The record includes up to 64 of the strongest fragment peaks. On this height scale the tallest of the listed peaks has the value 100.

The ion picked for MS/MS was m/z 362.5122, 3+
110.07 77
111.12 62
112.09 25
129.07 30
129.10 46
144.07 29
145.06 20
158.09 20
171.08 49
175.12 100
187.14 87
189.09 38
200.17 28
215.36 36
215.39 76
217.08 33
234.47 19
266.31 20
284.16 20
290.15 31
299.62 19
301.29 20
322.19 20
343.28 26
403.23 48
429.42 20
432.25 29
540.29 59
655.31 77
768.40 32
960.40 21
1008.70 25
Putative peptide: TDTLDHIDR (prob. 99%)
Mods: none
Formula: C44H72N14O18
Mass error: -0.1 ppm
Share of listed intensity explained: 44%
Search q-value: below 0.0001
From protein: Probable lipoprotein aminopeptidase LpqL (lpqL, P96264)
Protein positions: 451-459
Explained peaks:
175.12 → y1
110.07 → immonium H
655.31 → y5
540.29 → y4
403.23 → y3
189.09 → a2
217.08 → b2
768.40 → y6
290.15 → y2
112.09 → immonium R-NH3
158.09 → y1-NH3

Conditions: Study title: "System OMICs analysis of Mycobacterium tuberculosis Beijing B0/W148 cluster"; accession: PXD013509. The sample was prepared from Mycobacterium tuberculosis. Sample conditions: material: cells; medium: Middlebrook 7H9 with OADC; extract: whole-cell lysate, in-gel trypsin digest. Proteolysis was carried out with trypsin. MS/MS acquired on Q Exactive.